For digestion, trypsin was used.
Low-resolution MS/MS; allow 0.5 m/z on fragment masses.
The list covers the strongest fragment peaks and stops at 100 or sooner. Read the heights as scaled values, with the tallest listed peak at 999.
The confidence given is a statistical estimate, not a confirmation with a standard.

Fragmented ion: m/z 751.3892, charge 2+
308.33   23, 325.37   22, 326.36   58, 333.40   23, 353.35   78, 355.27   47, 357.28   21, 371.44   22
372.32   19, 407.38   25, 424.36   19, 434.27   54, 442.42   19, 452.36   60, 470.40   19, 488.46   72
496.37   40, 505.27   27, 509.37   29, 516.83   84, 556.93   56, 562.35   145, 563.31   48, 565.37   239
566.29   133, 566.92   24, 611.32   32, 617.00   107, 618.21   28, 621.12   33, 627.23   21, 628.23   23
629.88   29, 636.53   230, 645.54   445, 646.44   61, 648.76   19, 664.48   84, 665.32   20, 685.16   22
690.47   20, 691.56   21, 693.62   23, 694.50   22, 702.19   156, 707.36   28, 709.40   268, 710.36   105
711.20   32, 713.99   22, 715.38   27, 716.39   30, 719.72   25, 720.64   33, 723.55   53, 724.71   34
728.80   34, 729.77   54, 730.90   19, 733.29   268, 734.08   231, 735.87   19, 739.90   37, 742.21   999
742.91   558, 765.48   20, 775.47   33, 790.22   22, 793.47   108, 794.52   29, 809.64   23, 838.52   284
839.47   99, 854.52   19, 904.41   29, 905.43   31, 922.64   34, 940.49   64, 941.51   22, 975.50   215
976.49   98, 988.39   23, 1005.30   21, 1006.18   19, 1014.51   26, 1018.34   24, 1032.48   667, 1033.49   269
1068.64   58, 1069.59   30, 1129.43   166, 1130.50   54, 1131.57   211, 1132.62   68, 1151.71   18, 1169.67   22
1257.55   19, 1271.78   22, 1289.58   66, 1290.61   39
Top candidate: VLGTVGHEFGATTGR (confidence 0.99)
Modifications: none; Elemental formula: C65H104N20O21; Theoretical neutral mass: 1500.7685 Da; Explained intensity: 60%; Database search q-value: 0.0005; Observed mass: 1500.764 Da; Residues whose order the peaks leave open: T13-R15
Peak assignments: 353.35: b4-H2O, 355.27: y7^2+, 434.27: y4, 452.36: b5-H2O, 505.27: y5, 509.37: b6-H2O, 516.83: y10^2+, 562.35: y6, 563.31: y6 M+1, 617.00: y12^2+, 645.54: y13^2+, 664.48: b7, 665.32: b7 M+1, 702.19: y14^2+, 709.40: y7, 710.36: y7 M+1, 742.21: prec-H2O^2+, 775.47: b8-H2O, 793.47: b8, 794.52: b8 M+1, 838.52: y8, 839.47: y8 M+1, 940.49: b9, 941.51: b9 M+1, 975.50: y9, 976.49: y9 M+1, 1014.51: y10-H2O, 1032.48: y10, 1033.49: y10 M+1, 1068.64: b11, 1069.59: b11 M+1, 1131.57: y11, 1132.62: y11 M+1, 1169.67: b12, 1289.58: y13, 1290.61: y13 M+1